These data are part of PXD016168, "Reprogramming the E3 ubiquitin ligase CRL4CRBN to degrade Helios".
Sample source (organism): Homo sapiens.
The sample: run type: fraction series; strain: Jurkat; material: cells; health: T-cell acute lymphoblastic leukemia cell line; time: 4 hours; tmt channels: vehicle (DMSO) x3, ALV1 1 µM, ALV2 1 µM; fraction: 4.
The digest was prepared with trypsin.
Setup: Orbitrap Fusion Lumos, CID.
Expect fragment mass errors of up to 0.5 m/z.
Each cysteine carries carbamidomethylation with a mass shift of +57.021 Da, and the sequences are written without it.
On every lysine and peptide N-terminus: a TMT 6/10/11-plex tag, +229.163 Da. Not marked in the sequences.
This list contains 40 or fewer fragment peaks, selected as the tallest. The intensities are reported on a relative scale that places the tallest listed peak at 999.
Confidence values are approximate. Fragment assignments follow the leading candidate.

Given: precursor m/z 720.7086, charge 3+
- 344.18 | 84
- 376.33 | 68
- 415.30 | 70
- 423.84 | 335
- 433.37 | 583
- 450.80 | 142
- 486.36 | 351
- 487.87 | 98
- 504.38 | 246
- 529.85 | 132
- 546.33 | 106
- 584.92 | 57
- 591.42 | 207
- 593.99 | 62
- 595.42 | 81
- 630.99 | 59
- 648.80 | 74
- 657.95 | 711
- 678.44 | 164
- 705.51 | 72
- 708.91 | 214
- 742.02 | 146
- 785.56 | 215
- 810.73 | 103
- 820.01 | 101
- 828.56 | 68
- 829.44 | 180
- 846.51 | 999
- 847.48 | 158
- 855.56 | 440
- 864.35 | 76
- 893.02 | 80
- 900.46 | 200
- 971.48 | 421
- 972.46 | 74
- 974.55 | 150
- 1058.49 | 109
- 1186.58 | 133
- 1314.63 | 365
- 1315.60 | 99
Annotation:
mz,ion
344.18,b1
376.33,y1
423.84,y7++
433.37,y2
450.80,b6++
486.36,y3-H2O
487.87,y8++
504.38,y3
529.85,b8++
546.33,b3
584.92,b9-H2O++
591.42,y4
593.99,b9++
595.42,y10++
630.99,y11++
648.80,b10-H2O++
657.95,b10++
678.44,y5
742.02,b12++
785.56,b13++
820.01,b14-H2O++
828.56,y7-H2O
846.51,y7
847.48,y7 isotope
855.56,b15-H2O++
864.35,b15++
893.02,b16++
900.46,b6
971.48,b7
972.46,b7 isotope
974.55,y8
1058.49,b8
1186.58,b9
1314.63,b10
1315.60,b10 isotope
Proposed sequence: NSDPWAASQQPASSAGK
Confidence: 0.99
Mods: only the fixed ones; Calculated mass: 2159.1013 Da; Intensity explained: 92%; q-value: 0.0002; Precursor neutral mass: 2159.104 Da